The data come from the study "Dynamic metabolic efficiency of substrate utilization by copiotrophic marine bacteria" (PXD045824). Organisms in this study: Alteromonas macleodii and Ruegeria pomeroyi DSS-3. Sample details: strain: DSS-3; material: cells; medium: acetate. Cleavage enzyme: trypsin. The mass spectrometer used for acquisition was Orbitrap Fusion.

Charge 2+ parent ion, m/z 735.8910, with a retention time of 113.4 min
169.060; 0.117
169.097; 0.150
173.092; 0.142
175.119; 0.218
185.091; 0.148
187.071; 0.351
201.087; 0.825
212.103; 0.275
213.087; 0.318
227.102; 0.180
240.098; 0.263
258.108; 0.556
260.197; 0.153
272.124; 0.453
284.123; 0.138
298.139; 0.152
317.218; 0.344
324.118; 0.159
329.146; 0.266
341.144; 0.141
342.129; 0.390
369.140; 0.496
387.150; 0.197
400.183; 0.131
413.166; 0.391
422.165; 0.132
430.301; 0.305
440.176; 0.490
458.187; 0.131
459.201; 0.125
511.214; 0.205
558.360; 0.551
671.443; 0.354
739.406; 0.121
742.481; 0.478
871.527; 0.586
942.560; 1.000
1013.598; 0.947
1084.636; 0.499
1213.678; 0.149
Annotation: 260.197 y2; 317.218 y3; 430.301 y4; 558.360 y6; 671.443 y7; 742.481 y8; 871.527 y9; 942.560 y10; 1013.598 y11; 1084.636 y12; 1213.678 y13; 187.071 b2; 258.108 b3; 387.150 b4; 458.187 b5; 169.060 b2-H2O; 240.098 b3-H2O; 369.140 b4-H2O; 440.176 b5-H2O; 511.214 b6-H2O; 173.092 internal-AE-CO; 201.087 internal-AE; 272.124 internal-AEA; 329.146 internal-GAEA
Candidates:
1. EGAEAAAEALGALGIK [almost certain, 99%]
Modifications: none
Molecular formula: C63H107N17O23
Theoretical neutral mass: 1469.7726 Da
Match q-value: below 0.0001
Taxon: Ruegeria pomeroyi
Measured neutral mass: 1469.767 Da
Order not shown by the fragments: E1-G2, G11-A12, I15-K16